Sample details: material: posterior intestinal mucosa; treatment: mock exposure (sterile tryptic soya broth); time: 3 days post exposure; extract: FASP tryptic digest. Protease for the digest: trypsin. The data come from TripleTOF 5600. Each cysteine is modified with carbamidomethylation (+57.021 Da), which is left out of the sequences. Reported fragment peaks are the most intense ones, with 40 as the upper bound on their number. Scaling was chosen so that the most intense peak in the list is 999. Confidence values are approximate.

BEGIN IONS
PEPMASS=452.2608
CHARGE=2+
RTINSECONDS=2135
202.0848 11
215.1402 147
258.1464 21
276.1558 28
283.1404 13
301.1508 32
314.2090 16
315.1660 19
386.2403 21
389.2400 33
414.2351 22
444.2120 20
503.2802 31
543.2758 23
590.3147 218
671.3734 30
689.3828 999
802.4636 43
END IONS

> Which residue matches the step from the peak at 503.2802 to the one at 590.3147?
The match is serine (S): gap 87.0345, residue mass 87.0320.

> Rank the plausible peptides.
TIVSNLEK, 0.99

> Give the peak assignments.
y6 at 689.3828 | y5 at 590.3147 | b2 at 215.1402 | y7 at 802.4636 | y3 at 389.2400 | VSN internal at 301.1508 | y4 at 503.2802 | y6-H2O at 671.3734 | y2 at 276.1558 | IVSN internal at 414.2351 | y2-H2O at 258.1464 | SNLE internal at 444.2120 | SNL internal at 315.1660 | b3 at 314.2090 | VSN-H2O internal at 283.1404

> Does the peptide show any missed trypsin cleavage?
No.

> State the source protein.
Myosin heavy chain 10 (LOC110538962, A0A8C7UEW6), residues 1453 to 1460 (not unique: other genes encoding it, 29).